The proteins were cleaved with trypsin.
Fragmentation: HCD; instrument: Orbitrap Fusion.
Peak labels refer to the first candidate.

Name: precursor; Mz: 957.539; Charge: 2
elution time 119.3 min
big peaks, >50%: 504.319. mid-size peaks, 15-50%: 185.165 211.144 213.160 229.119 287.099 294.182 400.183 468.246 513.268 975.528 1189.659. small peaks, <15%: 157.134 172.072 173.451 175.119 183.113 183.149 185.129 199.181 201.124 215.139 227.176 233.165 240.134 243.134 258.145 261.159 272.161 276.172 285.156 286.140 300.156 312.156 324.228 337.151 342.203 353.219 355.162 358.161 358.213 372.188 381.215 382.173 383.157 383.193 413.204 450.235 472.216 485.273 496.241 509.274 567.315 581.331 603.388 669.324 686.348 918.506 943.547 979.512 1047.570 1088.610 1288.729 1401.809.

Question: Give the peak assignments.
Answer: 294.182 is y2 +FK; 504.319 is y4 +PL; 603.388 is y5 +V; 918.506 is y8 +SNN; 975.528 is y9 +G; 1088.610 is y10 +L; 1189.659 is y11 +T; 1288.729 is y12 +V; 1401.809 is y13 +L; 229.119 is b2 +LD; 286.140 is b3 +G; 400.183 is b4 +N; 513.268 is b5 +I; 276.172 is y2-H2O; 382.173 is b4-H2O; 383.157 is b4-NH3; 496.241 is b5-NH3; 201.124 is a2; 258.145 is a3; 372.188 is a4; 485.273 is a5; 172.072 is internal-GN; 183.149 is internal-PL-CO; 185.165 is internal-LV-CO; 199.181 is internal-IL-CO; 211.144 is internal-PL; 213.160 is internal-LV; 215.139 is internal-TL; 227.176 is internal-IL; 233.165 is internal-LF-CO; 261.159 is internal-LF; 272.161 is internal-TLG; 285.156 is internal-GNI; 287.099 is internal-DGN; 358.213 is internal-PLF

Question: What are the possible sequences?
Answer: LDGNILVTLGSNNVPLFK
Conf.: 0.99

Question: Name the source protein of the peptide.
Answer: Precorrin-6A reductase (cobK, D5R9Z2), residues 142 to 159.

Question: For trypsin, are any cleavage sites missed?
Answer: Zero.

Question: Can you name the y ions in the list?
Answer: y2, y4, y5, y8, y9, y10, y11, y12 and y13.

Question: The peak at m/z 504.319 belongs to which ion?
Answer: It is y4 at m/z 504.319: the last 4 residues (PLFK), charge 1+.